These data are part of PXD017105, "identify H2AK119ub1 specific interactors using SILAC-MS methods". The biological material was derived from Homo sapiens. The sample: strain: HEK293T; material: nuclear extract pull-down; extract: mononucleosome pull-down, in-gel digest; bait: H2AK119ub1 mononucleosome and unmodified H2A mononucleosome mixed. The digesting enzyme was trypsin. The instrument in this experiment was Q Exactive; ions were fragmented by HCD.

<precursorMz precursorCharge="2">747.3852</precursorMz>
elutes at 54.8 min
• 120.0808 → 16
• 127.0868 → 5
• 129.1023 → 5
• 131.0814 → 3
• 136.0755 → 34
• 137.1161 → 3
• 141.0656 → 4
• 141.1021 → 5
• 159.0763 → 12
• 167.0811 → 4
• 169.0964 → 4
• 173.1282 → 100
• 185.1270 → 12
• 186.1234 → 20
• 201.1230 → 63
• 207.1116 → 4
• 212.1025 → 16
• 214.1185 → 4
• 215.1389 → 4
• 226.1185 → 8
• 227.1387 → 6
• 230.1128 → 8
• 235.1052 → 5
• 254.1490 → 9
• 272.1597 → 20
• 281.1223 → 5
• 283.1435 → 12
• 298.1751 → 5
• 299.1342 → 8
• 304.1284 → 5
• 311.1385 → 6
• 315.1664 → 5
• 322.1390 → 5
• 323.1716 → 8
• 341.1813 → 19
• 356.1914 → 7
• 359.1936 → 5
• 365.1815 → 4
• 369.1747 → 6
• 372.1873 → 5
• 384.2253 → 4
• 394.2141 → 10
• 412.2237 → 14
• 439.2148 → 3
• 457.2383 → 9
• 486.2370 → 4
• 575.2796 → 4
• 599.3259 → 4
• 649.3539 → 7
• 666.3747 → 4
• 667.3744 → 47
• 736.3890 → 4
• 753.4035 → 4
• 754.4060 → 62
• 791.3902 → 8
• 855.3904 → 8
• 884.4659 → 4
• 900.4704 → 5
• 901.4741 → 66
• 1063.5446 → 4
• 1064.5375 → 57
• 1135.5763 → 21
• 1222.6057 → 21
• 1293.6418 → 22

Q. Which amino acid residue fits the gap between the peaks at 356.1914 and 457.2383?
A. For a gap of 101.0469, the match is threonine (T), with residue mass 101.0477.

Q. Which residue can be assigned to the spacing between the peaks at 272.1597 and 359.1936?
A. Subtraction gives 87.0339, which matches the residue mass of serine (S) (87.0320).

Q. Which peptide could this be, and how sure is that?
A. SIASAYFSPLTGNR(+10) [99%]

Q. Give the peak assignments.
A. a2 173.13 | y8 901.47 | b2 201.12 | y7 754.41 | y9 1064.54 | y6 667.37 | Imm-Y 136.08 | y12 1293.64 | y11 1222.61 | y10 1135.58 | b3 272.16 | b4-H2O 341.18 | internal ASA-H2O 212.10 | Imm-F 120.08 | y1 185.13 | internal YF-CO 283.14 | internal AS 159.08 | b3-H2O 254.15 | y4 457.24 | internal ASA 230.11 | y3 356.19 | internal YF 311.14 | internal AY 235.11 | internal SPL 298.18 | b4 359.19 | internal SAY-H2O 304.13 | internal SAY 322.14 | internal LT 215.14 | internal AS-H2O 141.07 | y7-H2O 736.39 | b6-H2O 575.28 | internal AY-CO 207.11 | internal AS-CO 131.08

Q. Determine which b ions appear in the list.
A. b2, b3 and b4.

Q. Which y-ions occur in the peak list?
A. y1, y3, y4, y6, y7, y8, y9, y10, y11 and y12.

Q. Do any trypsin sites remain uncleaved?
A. None present.